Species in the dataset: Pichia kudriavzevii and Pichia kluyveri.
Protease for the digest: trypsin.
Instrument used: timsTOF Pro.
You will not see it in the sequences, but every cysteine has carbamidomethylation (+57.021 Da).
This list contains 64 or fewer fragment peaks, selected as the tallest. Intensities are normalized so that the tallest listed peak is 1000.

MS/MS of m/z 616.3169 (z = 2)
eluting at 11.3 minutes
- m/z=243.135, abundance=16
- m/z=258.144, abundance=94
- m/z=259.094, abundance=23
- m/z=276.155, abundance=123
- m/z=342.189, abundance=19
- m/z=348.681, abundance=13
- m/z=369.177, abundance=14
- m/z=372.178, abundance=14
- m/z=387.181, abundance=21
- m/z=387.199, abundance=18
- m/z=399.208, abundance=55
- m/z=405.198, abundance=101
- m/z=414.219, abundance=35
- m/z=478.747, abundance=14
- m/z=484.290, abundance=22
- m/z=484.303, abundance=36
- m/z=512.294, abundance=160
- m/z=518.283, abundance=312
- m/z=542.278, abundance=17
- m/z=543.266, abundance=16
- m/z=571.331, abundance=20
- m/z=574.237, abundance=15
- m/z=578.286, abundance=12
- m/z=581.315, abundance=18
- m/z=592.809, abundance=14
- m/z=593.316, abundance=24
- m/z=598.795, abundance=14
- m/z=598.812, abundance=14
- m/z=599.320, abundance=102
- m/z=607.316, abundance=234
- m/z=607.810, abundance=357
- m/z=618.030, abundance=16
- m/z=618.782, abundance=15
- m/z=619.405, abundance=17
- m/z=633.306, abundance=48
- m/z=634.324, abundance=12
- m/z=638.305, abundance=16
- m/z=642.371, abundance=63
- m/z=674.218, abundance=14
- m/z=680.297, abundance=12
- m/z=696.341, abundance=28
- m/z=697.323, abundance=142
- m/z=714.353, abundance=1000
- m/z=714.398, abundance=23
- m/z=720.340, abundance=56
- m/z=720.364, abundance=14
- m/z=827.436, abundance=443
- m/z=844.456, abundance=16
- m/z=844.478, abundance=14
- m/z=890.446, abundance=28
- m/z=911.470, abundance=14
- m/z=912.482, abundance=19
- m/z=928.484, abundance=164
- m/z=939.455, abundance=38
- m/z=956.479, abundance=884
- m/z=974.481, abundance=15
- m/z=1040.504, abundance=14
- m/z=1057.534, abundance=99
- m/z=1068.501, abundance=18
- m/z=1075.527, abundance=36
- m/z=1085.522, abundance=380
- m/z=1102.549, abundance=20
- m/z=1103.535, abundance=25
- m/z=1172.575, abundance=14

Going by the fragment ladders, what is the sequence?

Precursor neutral mass is 1230.619 Da (m/z 616.3169, charge state 2+).

y ladder, starting at 19.018 for water plus a proton, read from the C-terminus:
y2 276.155: +257.137 = possibly E + K, or R + T (order not shown)
y3 405.198: +129.043 = E
y4 518.283: +113.085 = L/I
y5 633.306: +115.023 = D
y6 720.340: +87.034 = S
y8 890.446: +170.106 = possibly A + V, or G + L/I (order not shown)
y10 1075.527: +185.081 = possibly A + N, or G + Q (order not shown)
Last y ion to MH+: 156.10 = R

b series, reading in from the N-terminus, initial value a proton (1.007):
b 342.189: +341.182 = a stretch of undetermined residues
b 399.208: +57.019 = G
b 512.294: +113.086 = L/I
b 599.320: +87.026 = S
b 714.353: +115.033 = D
b 827.436: +113.083 = L/I
b 956.479: +129.043 = E
b 1085.522: +129.043 = E
What remains between the final b ion and the whole peptide (MH+, less water)? 128.09 = K

The steps fix R<gap 185.081>GLSDLEEK, where a mass stands for residues that they leave open. L is written for L/I.

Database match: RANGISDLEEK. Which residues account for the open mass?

The gap of 185.081 is AN, calculated 185.080.
Peptide mass: 1230.620 Da (calculated).

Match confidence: confident
Fragment ions: 243.14 -> LE internal | 258.14 -> y2-H2O | 259.09 -> EE internal | 276.16 -> y2 | 342.19 -> b3 | 372.18 -> LEE internal | 399.21 -> b4 | 405.20 -> y3 | 414.22 -> b8^2+ | 478.75 -> b9^2+ | 484.30 -> a5 | 512.29 -> b5 | 518.28 -> y4 | 543.27 -> b10^2+ | 571.33 -> a6 | 581.32 -> b6-H2O | 599.32 -> b6 | 607.32 -> precursor-H2O^2+ | 607.81 -> precursor-NH3^2+ | 633.31 -> y5 | 696.34 -> b7-H2O | 697.32 -> b7-NH3 | 714.35 -> b7 | 720.34 -> y6 | 827.44 -> b8 | 890.45 -> y8 | 928.48 -> a9 | 939.46 -> b9-NH3 | 956.48 -> b9 | 1068.50 -> b10-NH3 | 1075.53 -> y10 | 1085.52 -> b10